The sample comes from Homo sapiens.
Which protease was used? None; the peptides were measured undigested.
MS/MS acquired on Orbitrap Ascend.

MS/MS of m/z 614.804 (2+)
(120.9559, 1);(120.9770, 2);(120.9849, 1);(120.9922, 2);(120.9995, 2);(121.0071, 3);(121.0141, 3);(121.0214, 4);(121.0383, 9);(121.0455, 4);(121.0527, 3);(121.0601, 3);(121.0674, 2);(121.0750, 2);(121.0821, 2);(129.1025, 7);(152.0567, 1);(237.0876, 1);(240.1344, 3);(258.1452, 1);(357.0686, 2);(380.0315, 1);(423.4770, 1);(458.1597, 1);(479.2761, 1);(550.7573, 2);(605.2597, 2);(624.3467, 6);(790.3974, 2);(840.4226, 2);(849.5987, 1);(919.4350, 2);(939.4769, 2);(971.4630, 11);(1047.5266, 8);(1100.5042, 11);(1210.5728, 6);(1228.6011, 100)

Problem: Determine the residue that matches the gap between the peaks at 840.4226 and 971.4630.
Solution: Difference 131.0404, in line with methionine (M) (residue mass 131.0405).

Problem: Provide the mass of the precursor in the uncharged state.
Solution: Evaluating 2 × (m/z − 1.00728) gives 1227.593 Da.

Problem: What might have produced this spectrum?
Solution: KEMTDARSKY, probability 0.99

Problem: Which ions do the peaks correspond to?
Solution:
240.1344	b2-H2O
258.1452	b2
550.7573	y9^2
605.2597	b5
624.3467	y5
840.4226	y7
919.4350	b8
971.4630	y8
1047.5266	b9
1100.5042	y9
1228.6011	precursor